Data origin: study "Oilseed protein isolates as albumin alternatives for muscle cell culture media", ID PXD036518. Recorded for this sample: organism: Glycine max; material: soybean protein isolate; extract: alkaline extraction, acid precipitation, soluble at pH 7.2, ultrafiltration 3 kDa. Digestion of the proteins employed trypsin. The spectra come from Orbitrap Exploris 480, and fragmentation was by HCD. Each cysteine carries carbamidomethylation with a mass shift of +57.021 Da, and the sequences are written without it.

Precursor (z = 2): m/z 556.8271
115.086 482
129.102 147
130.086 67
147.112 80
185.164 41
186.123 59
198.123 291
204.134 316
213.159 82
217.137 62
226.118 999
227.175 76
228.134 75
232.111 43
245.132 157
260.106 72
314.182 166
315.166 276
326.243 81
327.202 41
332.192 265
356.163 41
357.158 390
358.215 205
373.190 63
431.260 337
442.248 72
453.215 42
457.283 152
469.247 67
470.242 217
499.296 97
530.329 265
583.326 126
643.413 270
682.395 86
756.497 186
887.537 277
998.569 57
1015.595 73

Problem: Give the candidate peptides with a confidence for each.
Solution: PQMIIVVQGK (confident, 99%)

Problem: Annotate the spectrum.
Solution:
| m/z | ion |
|---|---|
| 129.102 | y1-H2O+ |
| 130.086 | y1-NH3+ |
| 147.112 | y1+ |
| 185.164 | IV-CO internal |
| 186.123 | y2-H2O+ |
| 198.123 | a2+ |
| 204.134 | y2+ |
| 213.159 | IV internal |
| 217.137 | MI-CO internal |
| 226.118 | b2+ |
| 227.175 | II internal |
| 228.134 | VQ internal |
| 232.111 | QM-CO internal |
| 245.132 | MI internal |
| 260.106 | QM internal |
| 314.182 | y3-H2O+ |
| 315.166 | y3-NH3+ |
| 326.243 | IIV internal |
| 327.202 | VVQ internal |
| 332.192 | y3+ |
| 357.158 | b3+ |
| 358.215 | MII internal |
| 373.190 | QMI internal |
| 431.260 | y4+ |
| 442.248 | a4+ |
| 453.215 | b4-NH3+ |
| 457.283 | MIIV internal |
| 470.242 | b4+ |
| 530.329 | y5+ |
| 583.326 | b5+ |
| 643.413 | y6+ |
| 682.395 | b6+ |
| 756.497 | y7+ |
| 887.537 | y8+ |
| 998.569 | y9-NH3+ |
| 1015.595 | y9+ |